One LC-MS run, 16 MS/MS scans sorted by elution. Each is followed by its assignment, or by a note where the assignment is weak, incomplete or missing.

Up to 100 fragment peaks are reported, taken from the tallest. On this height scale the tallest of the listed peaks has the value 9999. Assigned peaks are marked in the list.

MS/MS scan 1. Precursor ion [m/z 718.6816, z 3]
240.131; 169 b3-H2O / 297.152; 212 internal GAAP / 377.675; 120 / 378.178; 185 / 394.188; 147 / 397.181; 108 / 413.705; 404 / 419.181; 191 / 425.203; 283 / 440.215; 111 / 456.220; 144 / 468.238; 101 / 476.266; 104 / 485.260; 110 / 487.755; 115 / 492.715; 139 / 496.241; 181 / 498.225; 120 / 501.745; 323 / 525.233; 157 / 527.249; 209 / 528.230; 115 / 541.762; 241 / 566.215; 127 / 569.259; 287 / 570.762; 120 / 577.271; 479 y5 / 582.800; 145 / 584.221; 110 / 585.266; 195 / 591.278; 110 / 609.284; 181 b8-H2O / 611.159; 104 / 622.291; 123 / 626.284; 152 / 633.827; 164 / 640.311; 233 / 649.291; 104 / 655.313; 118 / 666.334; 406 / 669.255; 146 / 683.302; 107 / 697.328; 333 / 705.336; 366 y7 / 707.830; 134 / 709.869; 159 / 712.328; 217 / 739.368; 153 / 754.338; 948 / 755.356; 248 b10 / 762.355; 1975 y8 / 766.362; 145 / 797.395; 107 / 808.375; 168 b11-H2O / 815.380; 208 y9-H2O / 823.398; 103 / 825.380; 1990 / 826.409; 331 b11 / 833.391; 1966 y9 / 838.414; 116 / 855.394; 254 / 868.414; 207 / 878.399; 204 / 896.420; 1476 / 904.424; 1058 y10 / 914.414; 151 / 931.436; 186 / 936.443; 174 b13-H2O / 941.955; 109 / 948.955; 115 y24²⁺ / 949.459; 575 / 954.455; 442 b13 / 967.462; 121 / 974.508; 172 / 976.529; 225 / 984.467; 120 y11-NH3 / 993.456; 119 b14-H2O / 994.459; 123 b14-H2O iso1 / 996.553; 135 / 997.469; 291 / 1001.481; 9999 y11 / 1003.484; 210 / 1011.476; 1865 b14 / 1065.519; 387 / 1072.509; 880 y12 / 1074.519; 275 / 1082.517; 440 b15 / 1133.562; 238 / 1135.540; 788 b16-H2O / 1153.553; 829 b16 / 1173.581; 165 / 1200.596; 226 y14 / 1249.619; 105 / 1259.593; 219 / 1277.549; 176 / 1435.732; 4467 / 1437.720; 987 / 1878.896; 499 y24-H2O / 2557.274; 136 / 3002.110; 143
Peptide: ASVPSGGAGAAAGGAAPAAGGAAEETK
Est. probability: 0.90
Elemental formula: C88H144N28O35
Monoisotopic mass: 2153.0349 Da
Matched intensity: 52%
Bond coverage: 12 of 26
From protein: 60S acidic ribosomal protein P2 (PDIGIT_LOCUS2329, A0A9W4U5P8)

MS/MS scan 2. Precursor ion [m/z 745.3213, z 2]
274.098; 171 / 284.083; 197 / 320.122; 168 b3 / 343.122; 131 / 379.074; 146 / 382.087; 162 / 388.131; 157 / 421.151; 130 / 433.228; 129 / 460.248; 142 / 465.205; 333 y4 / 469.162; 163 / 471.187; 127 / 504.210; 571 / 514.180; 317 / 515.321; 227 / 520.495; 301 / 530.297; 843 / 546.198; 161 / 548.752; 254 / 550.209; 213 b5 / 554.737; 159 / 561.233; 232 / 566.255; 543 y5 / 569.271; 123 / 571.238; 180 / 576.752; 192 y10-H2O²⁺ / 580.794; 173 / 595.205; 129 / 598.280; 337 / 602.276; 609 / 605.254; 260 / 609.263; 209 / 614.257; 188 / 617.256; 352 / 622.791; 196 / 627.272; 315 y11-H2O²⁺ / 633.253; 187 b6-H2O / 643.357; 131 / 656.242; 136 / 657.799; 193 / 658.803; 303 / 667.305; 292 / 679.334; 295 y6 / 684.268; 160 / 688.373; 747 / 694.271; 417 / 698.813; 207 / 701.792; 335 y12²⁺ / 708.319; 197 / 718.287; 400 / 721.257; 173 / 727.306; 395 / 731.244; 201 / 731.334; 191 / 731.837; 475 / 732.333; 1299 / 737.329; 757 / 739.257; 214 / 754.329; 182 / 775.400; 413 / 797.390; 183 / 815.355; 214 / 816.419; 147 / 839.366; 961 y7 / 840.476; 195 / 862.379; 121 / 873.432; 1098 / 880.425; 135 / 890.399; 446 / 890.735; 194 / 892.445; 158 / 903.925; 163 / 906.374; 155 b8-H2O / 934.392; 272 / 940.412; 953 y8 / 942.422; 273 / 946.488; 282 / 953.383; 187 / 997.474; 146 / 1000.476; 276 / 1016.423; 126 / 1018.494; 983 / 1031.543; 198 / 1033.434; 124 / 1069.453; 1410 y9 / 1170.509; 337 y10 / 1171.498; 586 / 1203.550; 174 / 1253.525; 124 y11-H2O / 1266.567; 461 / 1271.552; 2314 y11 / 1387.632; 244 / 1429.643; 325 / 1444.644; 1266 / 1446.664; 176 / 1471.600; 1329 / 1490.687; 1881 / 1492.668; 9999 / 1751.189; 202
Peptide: SMTTETC[Carbamidomethyl]LTTC[Carbamidomethyl]GK
Est. probability: 0.99
Elemental formula: C57H100N16O24S3
Monoisotopic mass: 1488.6259 Da
Matched intensity: 19%
Bond coverage: 9 of 12
From protein: WSC domain-containing protein (PDIGIT_LOCUS8431, A0A9W4UI75)

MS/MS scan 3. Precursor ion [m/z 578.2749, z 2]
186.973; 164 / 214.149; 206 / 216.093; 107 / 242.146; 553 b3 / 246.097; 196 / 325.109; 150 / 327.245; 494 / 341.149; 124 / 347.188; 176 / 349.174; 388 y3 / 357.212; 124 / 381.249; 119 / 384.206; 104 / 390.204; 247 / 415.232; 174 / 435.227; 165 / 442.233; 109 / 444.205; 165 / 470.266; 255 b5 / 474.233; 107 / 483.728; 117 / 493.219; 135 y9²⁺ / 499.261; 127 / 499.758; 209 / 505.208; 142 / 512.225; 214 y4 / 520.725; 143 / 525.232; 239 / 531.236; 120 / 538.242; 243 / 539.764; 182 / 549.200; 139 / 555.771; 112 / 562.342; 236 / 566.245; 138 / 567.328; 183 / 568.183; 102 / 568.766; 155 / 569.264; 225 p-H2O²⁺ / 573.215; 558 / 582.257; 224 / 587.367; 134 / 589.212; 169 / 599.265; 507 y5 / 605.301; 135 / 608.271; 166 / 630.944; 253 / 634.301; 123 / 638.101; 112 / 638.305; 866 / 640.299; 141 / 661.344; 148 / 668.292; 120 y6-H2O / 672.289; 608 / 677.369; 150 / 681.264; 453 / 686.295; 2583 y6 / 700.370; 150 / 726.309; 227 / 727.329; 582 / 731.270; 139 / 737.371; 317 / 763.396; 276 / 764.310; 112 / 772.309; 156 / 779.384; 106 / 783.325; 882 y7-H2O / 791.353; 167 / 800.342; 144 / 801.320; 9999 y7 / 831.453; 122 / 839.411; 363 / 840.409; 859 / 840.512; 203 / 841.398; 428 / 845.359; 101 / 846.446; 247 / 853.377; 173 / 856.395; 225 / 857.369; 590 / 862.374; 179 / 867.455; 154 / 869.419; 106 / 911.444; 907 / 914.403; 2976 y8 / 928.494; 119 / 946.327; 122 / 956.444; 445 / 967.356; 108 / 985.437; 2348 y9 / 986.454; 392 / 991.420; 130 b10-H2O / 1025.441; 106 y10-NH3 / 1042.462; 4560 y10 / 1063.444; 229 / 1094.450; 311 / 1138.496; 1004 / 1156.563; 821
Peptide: LGAIDSSYDSK
Est. probability: 0.99
Elemental formula: C49H78N12O20
Monoisotopic mass: 1154.5455 Da
Matched intensity: 56%
Bond coverage: 8 of 10
From protein: VWFA domain-containing protein (PDIGIT_LOCUS14323, A0A9W4URR4)

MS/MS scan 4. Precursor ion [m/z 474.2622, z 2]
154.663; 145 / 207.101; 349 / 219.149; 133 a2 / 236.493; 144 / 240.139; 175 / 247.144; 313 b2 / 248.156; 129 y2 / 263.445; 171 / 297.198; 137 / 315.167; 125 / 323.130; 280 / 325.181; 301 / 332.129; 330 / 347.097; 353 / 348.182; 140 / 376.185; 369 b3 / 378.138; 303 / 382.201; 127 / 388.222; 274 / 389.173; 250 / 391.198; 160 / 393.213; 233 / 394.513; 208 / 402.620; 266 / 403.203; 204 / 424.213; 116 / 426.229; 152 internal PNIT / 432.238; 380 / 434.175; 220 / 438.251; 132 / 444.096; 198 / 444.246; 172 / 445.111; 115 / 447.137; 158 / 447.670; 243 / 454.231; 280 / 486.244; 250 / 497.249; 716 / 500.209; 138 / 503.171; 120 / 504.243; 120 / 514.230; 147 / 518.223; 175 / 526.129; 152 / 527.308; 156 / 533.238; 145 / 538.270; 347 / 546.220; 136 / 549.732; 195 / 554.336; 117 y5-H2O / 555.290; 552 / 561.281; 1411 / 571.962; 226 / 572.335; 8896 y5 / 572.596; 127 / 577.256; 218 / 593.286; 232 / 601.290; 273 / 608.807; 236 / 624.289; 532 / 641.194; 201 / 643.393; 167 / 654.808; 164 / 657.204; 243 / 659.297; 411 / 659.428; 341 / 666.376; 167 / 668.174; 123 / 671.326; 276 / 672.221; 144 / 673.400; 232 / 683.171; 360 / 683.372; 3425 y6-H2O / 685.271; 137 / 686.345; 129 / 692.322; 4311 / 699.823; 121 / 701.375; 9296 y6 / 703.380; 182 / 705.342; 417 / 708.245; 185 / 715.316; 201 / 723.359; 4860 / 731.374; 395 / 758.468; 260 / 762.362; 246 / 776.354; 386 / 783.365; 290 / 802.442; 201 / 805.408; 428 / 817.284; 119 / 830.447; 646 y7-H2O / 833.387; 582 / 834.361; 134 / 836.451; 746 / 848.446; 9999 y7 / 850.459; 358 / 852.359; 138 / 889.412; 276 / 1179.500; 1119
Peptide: VFEPNITK
Est. probability: 0.85
Elemental formula: C44H70N10O13
Monoisotopic mass: 946.5124 Da
Matched intensity: 51%
Bond coverage: 4 of 7
From protein: glycerol kinase (PDIGIT_LOCUS3497, A0A9W4XJ69)

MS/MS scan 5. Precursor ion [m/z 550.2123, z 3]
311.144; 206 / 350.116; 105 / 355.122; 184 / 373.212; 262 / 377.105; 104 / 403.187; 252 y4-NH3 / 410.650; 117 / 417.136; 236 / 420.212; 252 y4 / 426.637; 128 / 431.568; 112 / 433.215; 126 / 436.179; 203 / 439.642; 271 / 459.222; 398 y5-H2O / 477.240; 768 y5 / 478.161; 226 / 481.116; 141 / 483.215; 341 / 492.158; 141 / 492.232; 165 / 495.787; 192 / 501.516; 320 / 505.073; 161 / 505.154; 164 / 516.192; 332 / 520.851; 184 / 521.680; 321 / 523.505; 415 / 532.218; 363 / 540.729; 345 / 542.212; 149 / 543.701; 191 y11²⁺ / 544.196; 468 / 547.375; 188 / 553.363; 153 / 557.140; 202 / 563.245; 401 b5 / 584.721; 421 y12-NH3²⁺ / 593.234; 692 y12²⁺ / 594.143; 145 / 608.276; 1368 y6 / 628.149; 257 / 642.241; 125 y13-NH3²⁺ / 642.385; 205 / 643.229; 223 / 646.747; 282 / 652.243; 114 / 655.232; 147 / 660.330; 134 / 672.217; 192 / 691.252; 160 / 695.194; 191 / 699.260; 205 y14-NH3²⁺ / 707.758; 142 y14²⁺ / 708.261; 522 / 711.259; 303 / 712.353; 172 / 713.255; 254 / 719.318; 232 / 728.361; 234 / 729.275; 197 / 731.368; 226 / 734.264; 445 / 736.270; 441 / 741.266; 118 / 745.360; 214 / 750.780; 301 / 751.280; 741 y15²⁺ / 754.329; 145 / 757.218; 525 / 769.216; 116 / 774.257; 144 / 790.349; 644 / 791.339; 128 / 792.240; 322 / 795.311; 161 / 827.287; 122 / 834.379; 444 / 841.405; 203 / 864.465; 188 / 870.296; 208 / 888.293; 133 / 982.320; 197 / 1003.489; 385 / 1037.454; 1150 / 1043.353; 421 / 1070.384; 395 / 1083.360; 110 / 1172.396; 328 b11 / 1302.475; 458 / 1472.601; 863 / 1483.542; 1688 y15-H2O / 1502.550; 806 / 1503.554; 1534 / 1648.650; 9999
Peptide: FSNDVAGAPEMGSTGR plus an iron(III) ion in place of three protons (+52.911 Da), site not determined
Est. probability: 0.30

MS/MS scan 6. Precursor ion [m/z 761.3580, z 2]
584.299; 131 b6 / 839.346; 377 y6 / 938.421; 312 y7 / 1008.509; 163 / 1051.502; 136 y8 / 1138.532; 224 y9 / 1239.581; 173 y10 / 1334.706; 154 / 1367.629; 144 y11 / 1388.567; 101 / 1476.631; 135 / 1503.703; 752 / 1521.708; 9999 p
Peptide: PGQTSLVDEYEQR
Est. probability: 0.90
Elemental formula: C64H100N18O25
Monoisotopic mass: 1520.7107 Da
Matched intensity: 90%
Bond coverage: 6 of 12
From protein: TFIID subunit TAF5 NTD2 domain-containing protein (PDIGIT_LOCUS11661, A0A9W4UPC7)

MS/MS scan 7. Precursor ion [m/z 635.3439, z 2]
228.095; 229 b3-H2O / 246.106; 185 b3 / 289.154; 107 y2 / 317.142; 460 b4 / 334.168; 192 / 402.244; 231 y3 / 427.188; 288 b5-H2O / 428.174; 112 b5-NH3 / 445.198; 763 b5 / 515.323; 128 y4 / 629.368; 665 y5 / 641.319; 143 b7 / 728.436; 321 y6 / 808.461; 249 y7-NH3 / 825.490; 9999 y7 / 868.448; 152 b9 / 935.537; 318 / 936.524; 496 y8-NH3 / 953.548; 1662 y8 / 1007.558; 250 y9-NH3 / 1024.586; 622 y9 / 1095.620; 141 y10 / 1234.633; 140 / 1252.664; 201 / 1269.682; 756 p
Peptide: SSAAQPVNILNR
Est. probability: 0.99
Elemental formula: C53H92N18O18
Monoisotopic mass: 1268.6837 Da
Matched intensity: 95%
Bond coverage: 9 of 11
From protein: Uncharacterized protein (PDIGIT_LOCUS13029, A0A9W4UPS0)

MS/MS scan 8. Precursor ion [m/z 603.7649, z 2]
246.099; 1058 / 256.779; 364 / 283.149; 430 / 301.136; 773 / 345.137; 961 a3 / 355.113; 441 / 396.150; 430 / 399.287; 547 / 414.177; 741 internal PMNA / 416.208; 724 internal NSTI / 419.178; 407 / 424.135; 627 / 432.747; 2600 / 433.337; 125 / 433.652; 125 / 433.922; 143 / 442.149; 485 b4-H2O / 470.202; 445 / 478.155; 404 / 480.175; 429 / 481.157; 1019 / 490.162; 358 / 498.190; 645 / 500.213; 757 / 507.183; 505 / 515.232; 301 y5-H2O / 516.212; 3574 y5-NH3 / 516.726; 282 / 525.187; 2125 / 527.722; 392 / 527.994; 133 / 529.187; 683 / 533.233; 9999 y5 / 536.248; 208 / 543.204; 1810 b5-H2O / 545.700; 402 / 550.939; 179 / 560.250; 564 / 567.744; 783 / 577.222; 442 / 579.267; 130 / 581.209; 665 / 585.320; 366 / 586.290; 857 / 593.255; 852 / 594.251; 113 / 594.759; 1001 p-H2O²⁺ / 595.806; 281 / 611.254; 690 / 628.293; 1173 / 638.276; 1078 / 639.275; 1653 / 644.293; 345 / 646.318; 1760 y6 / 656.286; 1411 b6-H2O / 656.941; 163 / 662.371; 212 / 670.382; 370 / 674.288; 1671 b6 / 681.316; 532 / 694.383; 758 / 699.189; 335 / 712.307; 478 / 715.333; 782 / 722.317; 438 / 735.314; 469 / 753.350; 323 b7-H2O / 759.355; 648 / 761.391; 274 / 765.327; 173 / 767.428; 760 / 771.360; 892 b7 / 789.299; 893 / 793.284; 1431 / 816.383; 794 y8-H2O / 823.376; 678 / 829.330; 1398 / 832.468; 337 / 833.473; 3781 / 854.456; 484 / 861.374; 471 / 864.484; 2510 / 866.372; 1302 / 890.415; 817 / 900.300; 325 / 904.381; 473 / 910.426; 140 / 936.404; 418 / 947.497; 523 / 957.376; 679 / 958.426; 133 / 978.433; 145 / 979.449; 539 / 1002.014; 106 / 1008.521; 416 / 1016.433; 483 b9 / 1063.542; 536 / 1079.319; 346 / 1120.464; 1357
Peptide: EENSTIPMNAT
Est. probability: 0.65

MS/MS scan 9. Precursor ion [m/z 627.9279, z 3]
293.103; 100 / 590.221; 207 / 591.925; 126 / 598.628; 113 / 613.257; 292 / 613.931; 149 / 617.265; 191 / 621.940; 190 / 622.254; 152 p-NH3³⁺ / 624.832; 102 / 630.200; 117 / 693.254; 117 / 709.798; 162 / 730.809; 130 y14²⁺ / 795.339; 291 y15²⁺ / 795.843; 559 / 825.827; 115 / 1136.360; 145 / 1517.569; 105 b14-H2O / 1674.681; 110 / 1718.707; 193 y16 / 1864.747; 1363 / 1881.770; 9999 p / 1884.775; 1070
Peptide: YEEEVSGC[Carbamidomethyl]TASVGIISK + an iron(III) ion in place of three protons (+52.911 Da) (site open)
Est. probability: 0.40

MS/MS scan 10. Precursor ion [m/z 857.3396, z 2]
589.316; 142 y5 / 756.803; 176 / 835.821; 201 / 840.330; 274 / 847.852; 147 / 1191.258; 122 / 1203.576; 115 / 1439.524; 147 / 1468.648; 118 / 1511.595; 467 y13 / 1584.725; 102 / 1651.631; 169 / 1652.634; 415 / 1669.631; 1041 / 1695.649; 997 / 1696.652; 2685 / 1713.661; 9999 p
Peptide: SDGPTQEELDEALEK + an iron(III) ion in place of three protons (+52.911 Da) (site open)
Est. probability: 0.40

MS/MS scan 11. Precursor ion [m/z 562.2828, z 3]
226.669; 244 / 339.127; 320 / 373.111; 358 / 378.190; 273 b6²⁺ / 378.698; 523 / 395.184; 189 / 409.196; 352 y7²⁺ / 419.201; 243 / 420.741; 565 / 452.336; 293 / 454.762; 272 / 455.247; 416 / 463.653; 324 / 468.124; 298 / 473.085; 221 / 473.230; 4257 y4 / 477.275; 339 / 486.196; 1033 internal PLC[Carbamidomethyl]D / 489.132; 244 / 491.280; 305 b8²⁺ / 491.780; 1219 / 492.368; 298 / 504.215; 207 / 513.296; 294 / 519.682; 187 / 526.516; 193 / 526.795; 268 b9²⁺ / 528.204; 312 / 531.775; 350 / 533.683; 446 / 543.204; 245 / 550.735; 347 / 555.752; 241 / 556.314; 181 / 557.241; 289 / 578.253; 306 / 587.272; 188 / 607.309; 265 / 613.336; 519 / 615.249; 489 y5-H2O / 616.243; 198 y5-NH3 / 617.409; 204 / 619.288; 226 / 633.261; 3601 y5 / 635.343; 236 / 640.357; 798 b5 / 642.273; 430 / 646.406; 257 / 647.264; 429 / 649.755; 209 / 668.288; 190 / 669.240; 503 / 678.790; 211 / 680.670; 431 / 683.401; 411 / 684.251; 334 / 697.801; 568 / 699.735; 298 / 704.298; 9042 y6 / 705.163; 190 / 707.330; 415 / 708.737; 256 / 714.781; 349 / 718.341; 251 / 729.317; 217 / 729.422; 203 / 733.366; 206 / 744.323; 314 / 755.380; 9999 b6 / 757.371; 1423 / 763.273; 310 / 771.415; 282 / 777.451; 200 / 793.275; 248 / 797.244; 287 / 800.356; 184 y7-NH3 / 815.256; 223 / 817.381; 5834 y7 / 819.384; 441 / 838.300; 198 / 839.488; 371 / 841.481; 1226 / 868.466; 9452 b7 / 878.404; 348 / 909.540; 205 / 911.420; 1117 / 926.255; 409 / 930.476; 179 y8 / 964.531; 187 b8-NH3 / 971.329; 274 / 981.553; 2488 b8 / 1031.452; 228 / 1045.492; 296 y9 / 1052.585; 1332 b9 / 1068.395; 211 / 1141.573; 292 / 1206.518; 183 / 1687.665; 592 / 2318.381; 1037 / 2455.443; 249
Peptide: IRPLC[Carbamidomethyl]DLLAC[Carbamidomethyl]PDNK
Est. probability: 0.90
Elemental formula: C71H121N21O22S2
Monoisotopic mass: 1683.8436 Da
Matched intensity: 64%
Bond coverage: 6 of 13
From protein: Importin subunit alpha (PDIGIT_LOCUS14396, A0A9W4UVN4)

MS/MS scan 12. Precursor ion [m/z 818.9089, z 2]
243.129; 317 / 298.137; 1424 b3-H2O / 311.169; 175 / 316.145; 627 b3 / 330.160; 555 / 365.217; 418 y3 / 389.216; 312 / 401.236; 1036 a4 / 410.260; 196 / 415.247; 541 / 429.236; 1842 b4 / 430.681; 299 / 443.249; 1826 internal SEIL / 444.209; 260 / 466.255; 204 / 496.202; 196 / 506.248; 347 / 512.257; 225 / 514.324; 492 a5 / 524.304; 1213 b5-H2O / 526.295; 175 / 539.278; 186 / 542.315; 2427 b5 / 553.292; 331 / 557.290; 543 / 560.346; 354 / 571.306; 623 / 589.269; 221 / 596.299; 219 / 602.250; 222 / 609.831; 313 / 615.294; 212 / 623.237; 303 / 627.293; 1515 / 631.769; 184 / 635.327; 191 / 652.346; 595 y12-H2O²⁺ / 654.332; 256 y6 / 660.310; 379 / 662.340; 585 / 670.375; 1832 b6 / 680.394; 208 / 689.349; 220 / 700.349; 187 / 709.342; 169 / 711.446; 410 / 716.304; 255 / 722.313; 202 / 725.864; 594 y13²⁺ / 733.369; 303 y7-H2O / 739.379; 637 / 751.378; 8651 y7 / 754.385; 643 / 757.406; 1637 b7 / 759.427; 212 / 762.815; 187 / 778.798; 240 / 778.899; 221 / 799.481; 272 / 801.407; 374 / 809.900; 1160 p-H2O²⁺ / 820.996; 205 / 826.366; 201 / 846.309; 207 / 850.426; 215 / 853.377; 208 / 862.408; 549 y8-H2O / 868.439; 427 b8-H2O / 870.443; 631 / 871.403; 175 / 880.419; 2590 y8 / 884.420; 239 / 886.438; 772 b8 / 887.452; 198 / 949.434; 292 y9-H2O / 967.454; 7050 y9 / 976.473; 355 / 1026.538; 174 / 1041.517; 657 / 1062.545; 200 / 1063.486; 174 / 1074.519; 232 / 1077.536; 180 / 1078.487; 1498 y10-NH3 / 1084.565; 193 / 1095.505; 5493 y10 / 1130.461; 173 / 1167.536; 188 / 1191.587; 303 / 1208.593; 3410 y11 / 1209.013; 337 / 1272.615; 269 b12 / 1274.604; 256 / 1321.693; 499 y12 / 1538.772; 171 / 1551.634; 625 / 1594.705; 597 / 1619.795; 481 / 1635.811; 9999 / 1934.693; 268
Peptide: VSEILQSEPGMTFAK
Est. probability: 0.99
Elemental formula: C72H117N17O24S
Monoisotopic mass: 1635.8178 Da
Matched intensity: 60%
Bond coverage: 9 of 14
From protein: NCT transcriptional regulatory complex subunit B (PDIGIT_LOCUS13743, A0A9W4XR45)

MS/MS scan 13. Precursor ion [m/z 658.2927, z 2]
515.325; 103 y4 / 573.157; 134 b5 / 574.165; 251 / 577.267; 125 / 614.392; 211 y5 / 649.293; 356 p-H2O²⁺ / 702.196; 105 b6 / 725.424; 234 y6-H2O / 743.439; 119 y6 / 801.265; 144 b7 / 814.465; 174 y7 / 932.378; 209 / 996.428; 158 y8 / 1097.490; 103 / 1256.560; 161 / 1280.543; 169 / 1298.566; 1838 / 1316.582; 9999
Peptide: YGVEAEVLNLR plus an iron(III) ion in place of three protons (+52.911 Da), site not determined
Est. probability: 0.40

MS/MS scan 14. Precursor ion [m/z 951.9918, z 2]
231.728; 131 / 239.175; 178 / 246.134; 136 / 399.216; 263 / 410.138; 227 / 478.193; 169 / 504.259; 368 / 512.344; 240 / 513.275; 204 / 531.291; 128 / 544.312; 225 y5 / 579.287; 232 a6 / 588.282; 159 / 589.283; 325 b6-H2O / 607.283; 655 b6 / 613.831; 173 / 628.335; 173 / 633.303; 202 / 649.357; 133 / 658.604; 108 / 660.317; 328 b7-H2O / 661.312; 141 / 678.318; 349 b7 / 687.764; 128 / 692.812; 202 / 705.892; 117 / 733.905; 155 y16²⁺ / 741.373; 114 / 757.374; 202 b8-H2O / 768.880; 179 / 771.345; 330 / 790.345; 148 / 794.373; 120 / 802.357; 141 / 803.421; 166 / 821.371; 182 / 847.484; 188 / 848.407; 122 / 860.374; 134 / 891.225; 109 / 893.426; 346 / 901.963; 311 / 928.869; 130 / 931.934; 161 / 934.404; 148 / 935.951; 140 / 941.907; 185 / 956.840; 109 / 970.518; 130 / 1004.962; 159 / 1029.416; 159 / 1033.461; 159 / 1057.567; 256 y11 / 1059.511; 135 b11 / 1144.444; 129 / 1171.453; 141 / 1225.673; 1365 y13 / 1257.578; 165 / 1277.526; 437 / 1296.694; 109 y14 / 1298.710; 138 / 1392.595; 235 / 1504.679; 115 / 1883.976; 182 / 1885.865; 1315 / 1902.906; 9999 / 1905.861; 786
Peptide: SFMAGLAPANVTGAAVAAQR
Est. probability: 0.70

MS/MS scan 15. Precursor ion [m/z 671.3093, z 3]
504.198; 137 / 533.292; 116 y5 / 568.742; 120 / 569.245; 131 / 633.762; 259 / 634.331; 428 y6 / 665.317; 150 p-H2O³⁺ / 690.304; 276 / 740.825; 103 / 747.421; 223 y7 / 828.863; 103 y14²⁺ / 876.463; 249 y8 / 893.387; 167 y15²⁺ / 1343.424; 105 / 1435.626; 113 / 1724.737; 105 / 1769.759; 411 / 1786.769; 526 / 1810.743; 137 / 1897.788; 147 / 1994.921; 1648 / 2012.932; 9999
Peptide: LIEQQTQIEELTSEVAK, carrying an iron(III) ion in place of three protons (+52.911 Da) at an undetermined site
Est. probability: 0.40

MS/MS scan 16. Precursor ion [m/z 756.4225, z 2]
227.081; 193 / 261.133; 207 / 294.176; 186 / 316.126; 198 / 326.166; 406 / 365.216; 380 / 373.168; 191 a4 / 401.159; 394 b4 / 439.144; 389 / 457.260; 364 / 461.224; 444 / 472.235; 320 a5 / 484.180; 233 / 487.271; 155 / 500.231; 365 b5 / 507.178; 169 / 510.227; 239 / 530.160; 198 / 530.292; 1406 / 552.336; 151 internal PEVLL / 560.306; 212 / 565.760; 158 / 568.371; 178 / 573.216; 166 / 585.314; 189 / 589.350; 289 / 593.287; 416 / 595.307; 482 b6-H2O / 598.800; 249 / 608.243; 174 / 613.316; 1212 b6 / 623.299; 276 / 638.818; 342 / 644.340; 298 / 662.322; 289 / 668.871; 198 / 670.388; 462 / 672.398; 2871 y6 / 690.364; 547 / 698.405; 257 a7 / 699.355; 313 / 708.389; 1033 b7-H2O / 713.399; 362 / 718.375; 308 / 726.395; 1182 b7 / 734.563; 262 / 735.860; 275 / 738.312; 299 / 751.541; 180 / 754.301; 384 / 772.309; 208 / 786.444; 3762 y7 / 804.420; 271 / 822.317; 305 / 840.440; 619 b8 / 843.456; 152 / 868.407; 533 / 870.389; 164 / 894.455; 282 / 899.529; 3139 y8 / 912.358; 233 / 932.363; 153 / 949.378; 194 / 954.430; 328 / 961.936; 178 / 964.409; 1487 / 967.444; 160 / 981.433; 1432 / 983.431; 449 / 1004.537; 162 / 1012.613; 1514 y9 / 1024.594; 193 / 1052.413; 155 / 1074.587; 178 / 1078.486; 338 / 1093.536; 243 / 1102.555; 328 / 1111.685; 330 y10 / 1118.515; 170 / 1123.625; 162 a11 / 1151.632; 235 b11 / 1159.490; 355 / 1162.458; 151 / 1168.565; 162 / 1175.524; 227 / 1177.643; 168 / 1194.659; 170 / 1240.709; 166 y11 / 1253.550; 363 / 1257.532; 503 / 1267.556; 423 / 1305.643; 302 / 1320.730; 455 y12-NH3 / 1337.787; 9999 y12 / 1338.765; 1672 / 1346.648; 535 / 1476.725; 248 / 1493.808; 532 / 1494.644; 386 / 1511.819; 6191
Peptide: SSPEVLLNPLTVSR
Est. probability: 0.99
Elemental formula: C66H114N18O22
Monoisotopic mass: 1510.8355 Da
Matched intensity: 47%
Bond coverage: 8 of 13
From protein: Actin-related protein 2/3 complex subunit 4 (PDIGIT_LOCUS12294, A0A9W4UQ91)

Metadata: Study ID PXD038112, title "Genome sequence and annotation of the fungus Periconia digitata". Organism of origin: Periconia digitata. Recorded for this sample: strain: Y3 (CNCM I-4278); material: mycelium. enzyme=trypsin. Mass spectrometer: timsTOF Pro.